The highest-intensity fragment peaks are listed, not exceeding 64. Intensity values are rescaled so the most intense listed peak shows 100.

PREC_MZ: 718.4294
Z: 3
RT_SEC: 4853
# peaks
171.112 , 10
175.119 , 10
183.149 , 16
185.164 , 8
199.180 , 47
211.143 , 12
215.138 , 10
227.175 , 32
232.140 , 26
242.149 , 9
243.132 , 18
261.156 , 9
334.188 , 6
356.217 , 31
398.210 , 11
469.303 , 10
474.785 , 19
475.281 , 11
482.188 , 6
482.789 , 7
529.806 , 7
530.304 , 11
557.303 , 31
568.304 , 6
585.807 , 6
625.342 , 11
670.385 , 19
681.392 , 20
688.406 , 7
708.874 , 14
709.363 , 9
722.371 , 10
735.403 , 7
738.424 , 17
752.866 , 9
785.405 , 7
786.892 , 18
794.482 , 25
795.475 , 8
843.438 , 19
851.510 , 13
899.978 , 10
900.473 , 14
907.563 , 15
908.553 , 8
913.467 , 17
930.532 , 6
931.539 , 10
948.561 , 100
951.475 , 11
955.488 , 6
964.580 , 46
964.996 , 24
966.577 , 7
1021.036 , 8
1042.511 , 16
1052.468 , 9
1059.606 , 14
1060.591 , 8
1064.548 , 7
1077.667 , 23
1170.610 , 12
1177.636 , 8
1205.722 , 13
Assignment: KPDVQLLLGLQPLLNLHNK
Probability: 0.99
Also possible: none
Modifications: none
Molecular formula: C99H169N27O26
Theoretical neutral mass: 2152.2732 Da
Precursor error: -3.2 ppm
Explained intensity: 38%
Backbone bonds with an ion: 12 of 18
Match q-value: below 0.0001
Peak identities:
y2 261.156
y3 398.210
y5 625.342
y6 738.424
y7 851.510
y8 948.561
y8^2+ 474.785
b5 568.304
b6 681.392
b7 794.482
b8 907.563
b9 964.580
b9^2+ 482.789
b10 1077.667
b11 1205.722
y8-NH3 931.539
y9-NH3 1059.606
y9-NH3^2+ 530.304
Apparently also in the isolation window: ILELIESSVKEGADLPLDGR [z=3] - y1 175.119, b2 227.175, y2 232.140, b3 356.217, b4 469.303, y5 557.303, y6 670.385, y9 913.467, y10 1042.511, y11 1170.610

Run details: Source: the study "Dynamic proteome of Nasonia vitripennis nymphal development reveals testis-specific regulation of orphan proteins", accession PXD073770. Material from Nasonia vitripennis was analysed. The digesting enzyme was trypsin. Mass spectrometer used: Q Exactive HF.